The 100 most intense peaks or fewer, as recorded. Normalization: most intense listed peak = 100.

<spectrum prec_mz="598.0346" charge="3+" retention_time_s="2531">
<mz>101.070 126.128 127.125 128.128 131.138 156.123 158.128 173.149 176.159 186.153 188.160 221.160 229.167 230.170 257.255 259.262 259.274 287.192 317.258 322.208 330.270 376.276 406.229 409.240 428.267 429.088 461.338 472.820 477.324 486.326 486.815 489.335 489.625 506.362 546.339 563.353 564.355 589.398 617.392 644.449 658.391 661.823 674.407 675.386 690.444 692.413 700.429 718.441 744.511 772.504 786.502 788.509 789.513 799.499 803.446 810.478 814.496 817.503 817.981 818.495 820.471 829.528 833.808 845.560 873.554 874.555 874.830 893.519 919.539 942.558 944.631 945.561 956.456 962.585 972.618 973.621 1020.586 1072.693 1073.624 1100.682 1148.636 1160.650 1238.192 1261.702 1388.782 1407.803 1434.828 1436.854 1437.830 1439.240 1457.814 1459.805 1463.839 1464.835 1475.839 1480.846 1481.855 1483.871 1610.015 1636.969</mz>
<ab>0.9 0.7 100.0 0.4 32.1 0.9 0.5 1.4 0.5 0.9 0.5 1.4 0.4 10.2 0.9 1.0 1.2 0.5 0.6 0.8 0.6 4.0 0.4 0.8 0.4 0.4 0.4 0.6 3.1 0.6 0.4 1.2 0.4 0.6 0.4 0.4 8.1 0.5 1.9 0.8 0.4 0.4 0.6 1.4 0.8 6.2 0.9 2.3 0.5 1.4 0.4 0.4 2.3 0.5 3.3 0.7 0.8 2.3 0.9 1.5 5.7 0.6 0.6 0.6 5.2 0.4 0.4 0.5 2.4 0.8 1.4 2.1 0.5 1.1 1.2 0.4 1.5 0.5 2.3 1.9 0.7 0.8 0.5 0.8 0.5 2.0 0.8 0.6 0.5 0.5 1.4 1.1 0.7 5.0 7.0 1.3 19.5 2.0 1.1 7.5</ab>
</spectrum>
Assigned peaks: y1 = 376.276 | y2 = 477.324 | y4 = 692.413 | y5 = 820.471 | y7 = 1020.586 | b3 = 772.504 | b5 = 972.618 | b5^2 = 486.815 | b6 = 1100.682 | b8^2 = 658.391 | y4-H2O = 674.407 | y4-NH3 = 675.386 | y5-NH3 = 803.446 | a3 = 744.511 | a5 = 944.631 | a6 = 1072.693 | Q immonium = 101.070 | tag ion = 230.170 | tag reporter = 126.128 | tag reporter = 127.125 | tag reporter = 128.128 | tag reporter = 131.138 | b5 isotope = 973.621
Candidates:
* [TMT6plex]-QGK[TMT6plex]VTQNTTK[TMT6plex] - medium, 80%
* [TMT6plex]-QGK[TMT6plex]TVQNTTK[TMT6plex] - very low, 20%
These differ by one swap of neighbours.
Observed mass: 1791.082 Da

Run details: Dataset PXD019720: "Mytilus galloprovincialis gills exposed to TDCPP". Species: Mytilus galloprovincialis. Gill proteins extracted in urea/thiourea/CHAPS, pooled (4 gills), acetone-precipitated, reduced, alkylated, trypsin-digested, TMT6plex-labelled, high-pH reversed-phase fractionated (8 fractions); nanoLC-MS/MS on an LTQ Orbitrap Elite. Conditions of this sample: run type: fraction series; material: gills; mixed conditions: control, solvent control (acetone) and TDCPP 10 µg/L at 7 and 28 days; extract: high pH reversed-phase peptide fraction; fraction: fraction 7. Peptides were produced with trypsin as the protease. The instrument used was LTQ Orbitrap Elite.